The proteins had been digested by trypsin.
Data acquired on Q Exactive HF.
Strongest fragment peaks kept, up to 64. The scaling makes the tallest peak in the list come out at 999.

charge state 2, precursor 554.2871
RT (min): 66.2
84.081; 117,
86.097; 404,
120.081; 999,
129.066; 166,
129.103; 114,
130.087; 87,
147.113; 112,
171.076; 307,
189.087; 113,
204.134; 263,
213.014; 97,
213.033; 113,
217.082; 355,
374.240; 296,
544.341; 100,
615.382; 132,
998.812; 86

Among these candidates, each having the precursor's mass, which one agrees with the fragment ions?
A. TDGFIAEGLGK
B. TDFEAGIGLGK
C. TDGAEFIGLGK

The answer is B. Matched b and y ion counts: 4 for A, 6 for B and 4 for C.

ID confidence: high, 99%
Annotated peaks:
* 84.081 = Imm-K-NH3
* 86.097 = Imm-L/I
* 120.081 = Imm-F
* 129.066 = int(AG)
* 129.103 = y1-H2O+
* 130.087 = y1-NH3+
* 147.113 = y1+
* 189.087 = a2+
* 204.134 = y2+
* 217.082 = b2+
* 374.240 = y4+
* 544.341 = y6+
* 615.382 = y7+